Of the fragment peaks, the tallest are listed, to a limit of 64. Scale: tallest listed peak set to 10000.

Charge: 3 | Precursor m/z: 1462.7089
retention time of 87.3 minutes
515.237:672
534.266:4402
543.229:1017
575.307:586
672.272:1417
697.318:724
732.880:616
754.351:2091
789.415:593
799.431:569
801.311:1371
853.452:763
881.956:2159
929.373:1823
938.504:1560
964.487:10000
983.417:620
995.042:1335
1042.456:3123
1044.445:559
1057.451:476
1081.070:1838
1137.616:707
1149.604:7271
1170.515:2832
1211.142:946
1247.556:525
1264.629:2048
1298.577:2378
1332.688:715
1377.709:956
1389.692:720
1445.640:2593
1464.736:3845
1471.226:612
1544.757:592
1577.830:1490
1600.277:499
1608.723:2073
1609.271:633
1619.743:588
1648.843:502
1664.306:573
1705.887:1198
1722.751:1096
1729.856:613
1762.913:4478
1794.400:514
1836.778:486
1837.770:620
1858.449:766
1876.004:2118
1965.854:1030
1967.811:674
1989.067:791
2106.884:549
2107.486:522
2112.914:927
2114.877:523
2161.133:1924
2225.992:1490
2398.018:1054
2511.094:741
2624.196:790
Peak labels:
* 515.237 = a5
* 534.266 = y4
* 543.229 = b5
* 575.307 = y10++
* 672.272 = b6
* 697.318 = y5
* 732.880 = y13++
* 754.351 = y6
* 789.415 = y14++
* 801.311 = b7
* 853.452 = y16++
* 881.956 = y17++
* 929.373 = b8
* 938.504 = y18++
* 964.487 = y8
* 983.417 = b16++
* 995.042 = y19++
* 1042.456 = b9
* 1081.070 = y21++
* 1137.616 = y22++
* 1149.604 = y10
* 1170.515 = b10
* 1211.142 = y23++
* 1247.556 = b21-NH3++
* 1264.629 = y11
* 1298.577 = b11
* 1332.688 = y25++
* 1377.709 = y12
* 1389.692 = y26++
* 1445.640 = b12
* 1464.736 = y13
* 1471.226 = y27++
* 1544.757 = y28++
* 1577.830 = y14
* 1600.277 = y29-NH3++
* 1608.723 = b13
* 1648.843 = y15
* 1664.306 = y30-NH3++
* 1705.887 = y16
* 1722.751 = b14
* 1762.913 = y17
* 1836.778 = b15
* 1837.770 = b15 13C
* 1876.004 = y18
* 1965.854 = b16
* 1989.067 = y19
* 2112.914 = b17
* 2161.133 = y21
* 2225.992 = b18
* 2398.018 = b20
* 2511.094 = b21
* 2624.196 = b22
Likeliest peptide: GYQGHEEQLQQFYNNEFIGDIIGGAISLDGKPLGYPFDR
ID confidence: very strong, 99%
Modifications: none
Monoisotopic mass: 4385.1029 Da
Matched intensity: 93%
Precursor neutral mass: 4385.105 Da

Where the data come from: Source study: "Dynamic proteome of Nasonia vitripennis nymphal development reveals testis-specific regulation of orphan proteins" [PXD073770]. Sample origin: Nasonia vitripennis. Proteolytic enzyme: trypsin. Measured on Q Exactive HF.